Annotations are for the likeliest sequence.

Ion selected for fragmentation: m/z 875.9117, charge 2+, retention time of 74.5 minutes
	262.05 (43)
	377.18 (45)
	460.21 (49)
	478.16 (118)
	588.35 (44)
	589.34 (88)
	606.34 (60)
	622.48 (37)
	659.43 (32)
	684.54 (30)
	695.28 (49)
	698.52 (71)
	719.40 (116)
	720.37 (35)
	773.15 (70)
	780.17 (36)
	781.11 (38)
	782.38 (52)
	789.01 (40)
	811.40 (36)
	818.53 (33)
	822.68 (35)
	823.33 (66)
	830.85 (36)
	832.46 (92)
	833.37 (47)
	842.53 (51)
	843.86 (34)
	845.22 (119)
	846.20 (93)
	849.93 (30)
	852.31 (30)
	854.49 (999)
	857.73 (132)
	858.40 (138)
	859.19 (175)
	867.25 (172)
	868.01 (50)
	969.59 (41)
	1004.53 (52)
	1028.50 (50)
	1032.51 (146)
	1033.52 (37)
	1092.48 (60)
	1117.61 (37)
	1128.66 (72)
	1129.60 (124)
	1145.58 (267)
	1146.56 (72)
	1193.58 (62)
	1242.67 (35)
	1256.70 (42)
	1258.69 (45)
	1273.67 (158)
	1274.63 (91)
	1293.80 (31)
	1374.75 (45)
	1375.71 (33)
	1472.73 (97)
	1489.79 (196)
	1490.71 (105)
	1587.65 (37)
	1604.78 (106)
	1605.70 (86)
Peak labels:
1145.58 → b9
1489.79 → b12
867.25 → precursor-H2O^2
1273.67 → b10
1032.51 → b8
478.16 → y4
719.40 → y6
1604.78 → b13
1490.71 → b12 isotope
1472.73 → b12-NH3
589.34 → y5-NH3
1605.70 → b13 isotope
1146.56 → b9 isotope
1128.66 → b9-NH3
1193.58 → y10
606.34 → y5
1092.48 → y9
1004.53 → a8
460.21 → y4-H2O
377.18 → y3
1374.75 → b11
262.05 → y2
1256.70 → b10-NH3
789.01 → y13^2
1033.52 → b8 isotope
1117.61 → a9
1587.65 → b13-NH3
720.37 → y6 isotope
818.53 → y7
1375.71 → b11 isotope
659.43 → b5
Candidate: [Carbamyl]-MQRVTNC[Carbamidomethyl]VLQTDDK (prob. 0.90)
PTMs: carbamylation on the N-terminus and carbamidomethylation on C7 | Chemical formula: C69H119N23O26S2 | Precursor mass error: -2.8 ppm | Backbone bonds with an ion: 10 of 13 | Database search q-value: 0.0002 | Observed mass: 1749.809 Da

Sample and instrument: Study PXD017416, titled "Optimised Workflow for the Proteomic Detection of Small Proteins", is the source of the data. Taxonomy: Bacillus subtilis subsp. subtilis str. 168. Sample details: strain: 168 trp+; material: cells; extract: Lys-C digest; method: LTQ Orbitrap Elite, CID. Fragmentation type: CID. Fragment masses are of low resolution, good to about 0.5 m/z.